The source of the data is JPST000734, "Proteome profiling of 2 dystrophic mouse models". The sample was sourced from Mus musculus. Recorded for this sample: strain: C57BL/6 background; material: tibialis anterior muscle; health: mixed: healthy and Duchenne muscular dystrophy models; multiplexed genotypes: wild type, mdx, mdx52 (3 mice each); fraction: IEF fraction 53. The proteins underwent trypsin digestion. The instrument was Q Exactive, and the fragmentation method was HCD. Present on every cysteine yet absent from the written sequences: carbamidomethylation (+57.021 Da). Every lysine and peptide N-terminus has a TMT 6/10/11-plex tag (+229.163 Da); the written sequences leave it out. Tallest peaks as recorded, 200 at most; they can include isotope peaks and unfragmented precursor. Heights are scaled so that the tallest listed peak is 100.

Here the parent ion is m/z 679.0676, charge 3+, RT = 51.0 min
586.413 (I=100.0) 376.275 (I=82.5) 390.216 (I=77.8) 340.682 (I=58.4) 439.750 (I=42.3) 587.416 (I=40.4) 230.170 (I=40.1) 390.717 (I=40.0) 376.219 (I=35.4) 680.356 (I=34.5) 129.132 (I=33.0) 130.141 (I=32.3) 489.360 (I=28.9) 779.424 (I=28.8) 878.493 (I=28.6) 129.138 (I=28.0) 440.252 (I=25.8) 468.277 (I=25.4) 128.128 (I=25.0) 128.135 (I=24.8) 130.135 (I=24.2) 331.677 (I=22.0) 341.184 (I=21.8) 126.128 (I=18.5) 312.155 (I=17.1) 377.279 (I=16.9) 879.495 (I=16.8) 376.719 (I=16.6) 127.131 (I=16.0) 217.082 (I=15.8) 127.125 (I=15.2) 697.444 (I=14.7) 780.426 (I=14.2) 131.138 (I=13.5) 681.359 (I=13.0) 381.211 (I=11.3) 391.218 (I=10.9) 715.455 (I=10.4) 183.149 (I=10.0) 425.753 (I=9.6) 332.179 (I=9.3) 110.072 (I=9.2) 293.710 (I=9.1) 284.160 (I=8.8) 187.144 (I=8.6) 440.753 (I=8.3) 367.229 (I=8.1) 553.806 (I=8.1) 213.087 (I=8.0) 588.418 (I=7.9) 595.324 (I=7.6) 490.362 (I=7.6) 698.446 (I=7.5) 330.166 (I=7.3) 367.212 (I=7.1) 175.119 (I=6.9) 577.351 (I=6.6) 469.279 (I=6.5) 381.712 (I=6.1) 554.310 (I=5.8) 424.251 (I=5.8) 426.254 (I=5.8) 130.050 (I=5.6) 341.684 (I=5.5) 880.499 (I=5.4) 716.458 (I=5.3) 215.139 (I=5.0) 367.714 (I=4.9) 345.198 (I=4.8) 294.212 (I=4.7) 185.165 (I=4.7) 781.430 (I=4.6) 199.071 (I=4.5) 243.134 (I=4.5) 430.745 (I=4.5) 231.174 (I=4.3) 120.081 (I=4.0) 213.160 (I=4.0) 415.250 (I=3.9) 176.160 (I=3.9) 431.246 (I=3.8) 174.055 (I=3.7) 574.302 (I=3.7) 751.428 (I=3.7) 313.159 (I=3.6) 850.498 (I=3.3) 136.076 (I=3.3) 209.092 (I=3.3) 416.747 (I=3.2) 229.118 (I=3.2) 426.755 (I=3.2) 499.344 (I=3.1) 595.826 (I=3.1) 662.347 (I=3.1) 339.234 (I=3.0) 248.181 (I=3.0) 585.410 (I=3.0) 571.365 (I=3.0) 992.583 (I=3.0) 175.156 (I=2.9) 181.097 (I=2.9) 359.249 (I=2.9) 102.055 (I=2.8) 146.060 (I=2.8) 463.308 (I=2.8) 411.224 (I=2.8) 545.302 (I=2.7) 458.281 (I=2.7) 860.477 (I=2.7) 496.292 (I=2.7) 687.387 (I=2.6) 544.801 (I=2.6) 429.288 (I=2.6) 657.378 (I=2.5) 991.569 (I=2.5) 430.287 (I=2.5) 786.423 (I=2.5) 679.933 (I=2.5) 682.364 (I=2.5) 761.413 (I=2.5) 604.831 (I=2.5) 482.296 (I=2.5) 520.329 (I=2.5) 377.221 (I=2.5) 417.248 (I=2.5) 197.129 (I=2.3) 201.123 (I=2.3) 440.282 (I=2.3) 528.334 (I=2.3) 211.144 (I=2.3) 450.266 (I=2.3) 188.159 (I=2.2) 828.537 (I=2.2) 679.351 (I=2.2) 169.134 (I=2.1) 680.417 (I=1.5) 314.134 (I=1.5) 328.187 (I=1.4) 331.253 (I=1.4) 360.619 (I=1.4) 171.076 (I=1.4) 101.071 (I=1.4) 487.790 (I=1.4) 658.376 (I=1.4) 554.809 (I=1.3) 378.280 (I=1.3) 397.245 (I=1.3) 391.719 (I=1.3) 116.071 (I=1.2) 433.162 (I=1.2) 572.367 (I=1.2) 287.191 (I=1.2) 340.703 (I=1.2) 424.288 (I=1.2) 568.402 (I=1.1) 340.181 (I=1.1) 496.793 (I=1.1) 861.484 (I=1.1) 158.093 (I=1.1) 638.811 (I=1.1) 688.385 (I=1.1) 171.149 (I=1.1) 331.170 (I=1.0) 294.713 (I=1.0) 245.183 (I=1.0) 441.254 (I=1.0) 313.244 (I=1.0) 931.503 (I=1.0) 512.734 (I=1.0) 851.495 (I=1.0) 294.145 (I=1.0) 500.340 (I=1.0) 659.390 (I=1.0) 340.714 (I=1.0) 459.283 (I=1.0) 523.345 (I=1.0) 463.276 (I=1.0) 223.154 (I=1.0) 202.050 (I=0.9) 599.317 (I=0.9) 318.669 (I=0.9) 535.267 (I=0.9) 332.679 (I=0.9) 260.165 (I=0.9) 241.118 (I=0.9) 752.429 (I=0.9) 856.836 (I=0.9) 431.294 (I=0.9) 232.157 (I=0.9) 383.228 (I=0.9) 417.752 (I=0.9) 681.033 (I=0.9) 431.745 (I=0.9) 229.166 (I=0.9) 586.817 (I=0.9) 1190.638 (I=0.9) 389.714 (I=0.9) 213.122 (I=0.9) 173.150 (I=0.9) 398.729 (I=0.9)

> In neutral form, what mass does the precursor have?
2034.181 Da, i.e. (m/z − 1.00728) × 3.

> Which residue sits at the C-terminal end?
Lysine (K)

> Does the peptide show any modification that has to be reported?
None to report.

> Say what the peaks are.
y3 586.413
y1 376.275
b5^2 390.216
b4^2 340.682
b6^2 439.750
y3 M+1 587.416
intact tag 230.170
b5^2 M+1 390.717
tag reporter 129.132
tag reporter 130.141
y2 489.360
b5 779.424
b6 878.493
tag reporter 129.138
b6^2 M+1 440.252
b2 468.277
tag reporter 128.128
tag reporter 128.135
tag reporter 130.135
b4-18^2 331.677
b4^2 M+1 341.184
tag reporter 126.128
int PDV 312.155
y1 M+1 377.279
b6 M+1 879.495
tag reporter 127.131
int DT 217.082
tag reporter 127.125
y4-18 697.444
b5 M+1 780.426
tag reporter 131.138
b5-18^2 381.211
b5^2 M+2 391.218
y4 715.455
int PL-28 183.149
b4-18^2 M+1 332.179
immonium H 110.072
y3^2 293.710
int TL-28 187.144
b6^2 M+2 440.753
b1 367.229
b8^2 553.806
int PD 213.087
y3 M+2 588.418
b9-18^2 595.324
y2 M+1 490.362
y4-18 M+1 698.446
int LDT 330.166
b2 M+1 469.279
b5-18^2 M+1 381.712
b8^2 M+1 554.310
b4^2 M+2 341.684
b6 M+2 880.499
y4 M+1 716.458
int TL 215.139
y3^2 M+1 294.212
int VL-28 185.165
b5 M+2 781.430
int DT-18 199.071
int LE 243.134
b6-18^2 430.745
intact tag M+1 231.174
int VL 213.160
b6-18^2 M+1 431.246
a5 751.428
int PDV M+1 313.159
a6 850.498
int LD 229.118
b9-18^2 M+1 595.826
b4-18 662.347
a1 339.234
y1-17 359.249
immonium E 102.055
int PDVV 411.224
b8-18^2 M+1 545.302
b6-18 860.477
b7^2 496.292
b8-18^2 544.801
b7 991.569
b5-18 761.413
int TL-18 197.129
int LD-28 201.123
a2 440.282
int PL 211.144
b2-18 450.266
y5 828.537
int TPD 314.134
int VLD 328.187
b8^2 M+2 554.809
y1 M+2 378.280
b5^2 M+3 391.719
y3-18 568.402
b7^2 M+1 496.793
b6-18 M+1 861.484
int LDT M+1 331.170
y3^2 M+2 294.713
y2^2 245.183
b6^2 M+3 441.254
a6 M+1 851.495
b4-18^2 M+2 332.679
a5 M+1 752.429
b6-18^2 M+2 431.745

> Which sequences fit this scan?
HTPDVVLDTLEPLK
Confidence: 99%

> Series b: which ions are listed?
b1, b2, b4, b5, b6, b7 and b8.

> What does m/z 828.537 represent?
Ion y5 is the peak at m/z 828.537: the last 5 residues (LEPLK), charge 1+.

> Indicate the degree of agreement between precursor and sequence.
The calculated value is m/z 679.0662, and the resulting error is +2.1 ppm.